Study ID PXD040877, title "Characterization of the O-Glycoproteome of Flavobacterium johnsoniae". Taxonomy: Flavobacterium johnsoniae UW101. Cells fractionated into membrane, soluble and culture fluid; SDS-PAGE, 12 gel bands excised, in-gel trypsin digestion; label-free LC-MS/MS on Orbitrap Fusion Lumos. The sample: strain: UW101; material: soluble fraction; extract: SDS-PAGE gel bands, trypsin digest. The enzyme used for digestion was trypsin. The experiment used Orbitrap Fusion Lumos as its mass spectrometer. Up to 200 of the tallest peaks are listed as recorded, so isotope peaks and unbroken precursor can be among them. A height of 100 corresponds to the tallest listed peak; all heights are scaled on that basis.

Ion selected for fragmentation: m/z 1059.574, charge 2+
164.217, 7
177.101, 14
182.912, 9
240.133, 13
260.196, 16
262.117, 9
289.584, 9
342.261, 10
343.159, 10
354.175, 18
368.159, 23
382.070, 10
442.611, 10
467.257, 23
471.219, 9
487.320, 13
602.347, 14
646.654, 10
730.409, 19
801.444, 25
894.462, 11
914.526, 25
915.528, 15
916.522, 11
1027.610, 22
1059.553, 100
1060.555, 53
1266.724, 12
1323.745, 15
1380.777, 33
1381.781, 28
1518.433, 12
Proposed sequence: GFYLGSIGGPAAILAQDNILK
ID confidence: very strong, 99%
Chemical formula: C98H156N24O28; Bond coverage: 11 of 20; Protein match: Fumarate hydratase class I (Fjoh_0881, A5FLK6); Species: Flavobacterium johnsoniae; Order taken from the database: G1-Y3, L4-I7, P10-A12, N18-I19, L20-K21
Peak labels:
177.101: a2
240.133: int(PAA)
260.196: y2
343.159: int(DNI)
368.159: b3
471.219: int(QDNI)
487.320: y4
602.347: y5
730.409: y6
801.444: y7
914.526: y8
915.528: y8 isotope
1027.610: y9
1266.724: y12
1323.745: y13
1380.777: y14
1381.781: y14 isotope